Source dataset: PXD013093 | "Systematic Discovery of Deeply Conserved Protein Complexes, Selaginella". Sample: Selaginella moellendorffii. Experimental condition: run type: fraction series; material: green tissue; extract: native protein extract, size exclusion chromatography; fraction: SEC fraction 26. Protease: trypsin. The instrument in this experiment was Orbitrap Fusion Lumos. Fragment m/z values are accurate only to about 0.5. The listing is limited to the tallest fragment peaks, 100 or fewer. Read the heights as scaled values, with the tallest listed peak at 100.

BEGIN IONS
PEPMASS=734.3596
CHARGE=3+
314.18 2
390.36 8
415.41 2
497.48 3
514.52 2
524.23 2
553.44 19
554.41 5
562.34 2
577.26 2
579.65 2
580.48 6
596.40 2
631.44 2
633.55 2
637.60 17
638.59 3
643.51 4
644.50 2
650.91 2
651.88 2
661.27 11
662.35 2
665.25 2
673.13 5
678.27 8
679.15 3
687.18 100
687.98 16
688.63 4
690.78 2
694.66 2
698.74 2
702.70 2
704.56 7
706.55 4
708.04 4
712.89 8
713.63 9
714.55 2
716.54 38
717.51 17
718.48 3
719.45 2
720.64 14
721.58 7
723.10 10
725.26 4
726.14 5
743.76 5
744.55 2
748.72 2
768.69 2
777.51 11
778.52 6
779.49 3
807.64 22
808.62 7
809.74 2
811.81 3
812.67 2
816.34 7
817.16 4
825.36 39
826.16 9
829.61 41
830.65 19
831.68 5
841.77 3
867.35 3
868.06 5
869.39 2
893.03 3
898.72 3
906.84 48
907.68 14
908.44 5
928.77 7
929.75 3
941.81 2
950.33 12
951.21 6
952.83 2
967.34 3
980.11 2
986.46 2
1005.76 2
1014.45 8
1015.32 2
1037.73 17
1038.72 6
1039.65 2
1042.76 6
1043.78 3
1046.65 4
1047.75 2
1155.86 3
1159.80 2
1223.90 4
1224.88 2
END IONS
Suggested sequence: NHPDLEAPGDLNVLYYSQR (prob. 99%)
Modified residues: none | Formula: C97H145N27O32 | Monoisotopic mass: 2200.0549 Da | Mass error: +0.9 ppm | Cleavages seen: 10 of 18 | Observed mass: 2200.057 Da
Fragment matches:
ion	m/z
y3	390.36
y4	553.44
y5	716.54
y6	829.61
y7	928.77
y8	1042.76
y9	1155.86
b6	706.55
b7	777.51
b10	1046.65
b11(2+)	580.48
b12(2+)	637.60
b13(2+)	687.18
b15(2+)	825.36
b16(2+)	906.84
b17(2+)	950.33
y4 M+1	554.41
y5 M+1	717.51
b7 M+1	778.52
y6 M+1	830.65
y7 M+1	929.75
y8 M+1	1043.78
b10 M+1	1047.75